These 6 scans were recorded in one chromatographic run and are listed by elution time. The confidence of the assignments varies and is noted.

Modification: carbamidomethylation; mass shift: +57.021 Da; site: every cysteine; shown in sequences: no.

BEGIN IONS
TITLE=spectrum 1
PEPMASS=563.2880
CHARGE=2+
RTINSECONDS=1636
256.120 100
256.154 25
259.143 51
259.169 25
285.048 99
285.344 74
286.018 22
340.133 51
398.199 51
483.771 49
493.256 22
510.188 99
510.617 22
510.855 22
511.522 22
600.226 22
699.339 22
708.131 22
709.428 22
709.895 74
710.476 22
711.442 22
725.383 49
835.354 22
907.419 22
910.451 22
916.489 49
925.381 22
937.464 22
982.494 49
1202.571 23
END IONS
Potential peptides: unassigned
Observed mass: 1124.561 Da

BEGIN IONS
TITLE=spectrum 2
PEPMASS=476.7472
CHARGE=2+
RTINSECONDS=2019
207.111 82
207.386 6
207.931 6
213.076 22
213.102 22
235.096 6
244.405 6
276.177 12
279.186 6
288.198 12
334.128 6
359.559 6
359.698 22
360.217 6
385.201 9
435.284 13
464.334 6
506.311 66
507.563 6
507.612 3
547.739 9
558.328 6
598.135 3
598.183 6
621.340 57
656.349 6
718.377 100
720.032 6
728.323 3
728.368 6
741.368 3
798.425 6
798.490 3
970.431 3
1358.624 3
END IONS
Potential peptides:
- AYPDAFIR: 90%
Mods: none; Monoisotopic mass: 951.4814 Da; Share of listed intensity explained: 64%; Observed mass: 951.480 Da
What each peak is: 207.111 is a2; 288.198 is y2; 359.698 is y6++; 435.284 is y3; 506.311 is y4; 621.340 is y5; 718.377 is y6

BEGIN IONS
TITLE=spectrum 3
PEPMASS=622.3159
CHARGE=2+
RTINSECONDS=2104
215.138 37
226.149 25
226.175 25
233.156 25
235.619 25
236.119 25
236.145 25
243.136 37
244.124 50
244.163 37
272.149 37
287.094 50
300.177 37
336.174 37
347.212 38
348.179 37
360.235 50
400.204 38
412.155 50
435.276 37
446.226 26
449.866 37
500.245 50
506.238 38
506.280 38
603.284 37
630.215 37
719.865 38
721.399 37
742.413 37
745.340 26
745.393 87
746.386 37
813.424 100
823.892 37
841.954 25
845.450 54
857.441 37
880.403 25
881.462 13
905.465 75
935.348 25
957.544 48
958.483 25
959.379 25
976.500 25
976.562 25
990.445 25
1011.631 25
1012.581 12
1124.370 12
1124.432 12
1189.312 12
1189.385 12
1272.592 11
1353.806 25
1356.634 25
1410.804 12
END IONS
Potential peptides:
- DGNLVLADVDGR: 55%
Observed mass: 1242.617 Da
What each peak is: 287.094 is b3; 446.226 is y4; 745.393 is y7; 746.386 is y7 13C; 957.544 is y9

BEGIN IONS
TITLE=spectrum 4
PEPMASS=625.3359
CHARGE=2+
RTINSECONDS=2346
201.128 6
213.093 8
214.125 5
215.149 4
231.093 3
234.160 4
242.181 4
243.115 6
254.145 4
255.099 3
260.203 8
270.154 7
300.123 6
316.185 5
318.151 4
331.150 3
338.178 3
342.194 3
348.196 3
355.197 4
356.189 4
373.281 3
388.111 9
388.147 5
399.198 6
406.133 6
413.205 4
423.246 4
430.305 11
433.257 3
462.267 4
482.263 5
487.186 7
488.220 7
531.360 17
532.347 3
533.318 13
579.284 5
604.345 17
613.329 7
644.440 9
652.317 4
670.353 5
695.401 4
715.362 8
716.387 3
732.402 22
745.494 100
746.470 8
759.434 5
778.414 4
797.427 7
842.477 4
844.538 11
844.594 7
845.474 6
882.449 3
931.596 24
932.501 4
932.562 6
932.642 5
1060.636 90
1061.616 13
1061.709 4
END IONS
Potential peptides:
- [Acetyl]-M[Oxidation]ESVTLTGLLK: 95%
Mods: acetylation on the N-terminus and oxidation on M1; Monoisotopic mass: 1248.6635 Da; Share of listed intensity explained: 52%; Observed mass: 1248.657 Da
What each peak is: 201.128 is int. VT; 255.099 is b2-CH4SO; 260.203 is y2; 316.185 is int. TLT; 373.281 is y3; 388.111 is b3-H2O; 406.133 is b3; 430.305 is y4; 487.186 is b4-H2O; 531.360 is y5; 644.440 is y6; 745.494 is y7; 844.538 is y8; 931.596 is y9; 1060.636 is y10

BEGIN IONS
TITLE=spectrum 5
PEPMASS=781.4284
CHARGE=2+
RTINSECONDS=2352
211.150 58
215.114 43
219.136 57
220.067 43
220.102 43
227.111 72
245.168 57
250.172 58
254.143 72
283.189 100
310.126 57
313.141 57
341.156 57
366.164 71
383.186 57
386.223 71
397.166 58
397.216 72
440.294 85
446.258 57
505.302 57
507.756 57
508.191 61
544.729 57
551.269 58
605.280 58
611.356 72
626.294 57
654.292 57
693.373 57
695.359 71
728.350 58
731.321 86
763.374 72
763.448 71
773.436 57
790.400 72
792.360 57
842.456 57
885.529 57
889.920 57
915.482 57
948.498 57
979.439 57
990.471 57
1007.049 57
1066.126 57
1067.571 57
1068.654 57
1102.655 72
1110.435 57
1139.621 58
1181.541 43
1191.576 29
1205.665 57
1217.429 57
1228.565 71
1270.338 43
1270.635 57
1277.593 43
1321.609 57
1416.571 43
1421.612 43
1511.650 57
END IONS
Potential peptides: none found
Observed mass: 1560.842 Da

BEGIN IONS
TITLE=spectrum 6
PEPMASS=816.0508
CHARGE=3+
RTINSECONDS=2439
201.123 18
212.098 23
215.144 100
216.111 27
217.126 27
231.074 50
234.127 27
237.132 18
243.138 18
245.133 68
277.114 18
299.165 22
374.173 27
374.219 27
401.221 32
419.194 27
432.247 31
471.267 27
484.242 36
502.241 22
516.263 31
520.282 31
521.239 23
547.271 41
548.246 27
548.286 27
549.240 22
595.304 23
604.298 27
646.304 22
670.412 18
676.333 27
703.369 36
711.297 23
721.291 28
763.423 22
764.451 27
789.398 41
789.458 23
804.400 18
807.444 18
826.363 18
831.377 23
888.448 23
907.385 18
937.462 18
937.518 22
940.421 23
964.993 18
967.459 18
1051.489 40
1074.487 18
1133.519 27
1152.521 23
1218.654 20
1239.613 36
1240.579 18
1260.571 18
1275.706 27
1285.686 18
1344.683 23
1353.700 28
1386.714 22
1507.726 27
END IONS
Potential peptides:
- GLM[Oxidation]TFPFEGPNSTDFIEDWVK: 90%
Mods: oxidation on M3; Monoisotopic mass: 2445.1199 Da; Share of listed intensity explained: 19%; Observed mass: 2445.131 Da
What each peak is: 419.194 is b4; 432.247 is y3; 547.271 is y4; 548.246 is b5-H2O; 676.333 is y5; 789.398 is y6; 1051.489 is y8; 1152.521 is y9; 1239.613 is y10; 1507.726 is y13

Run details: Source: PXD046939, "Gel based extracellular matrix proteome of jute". Source organism: Corchorus olitorius. Protein digestion was performed with trypsin. Spectrometer: TripleTOF 6600.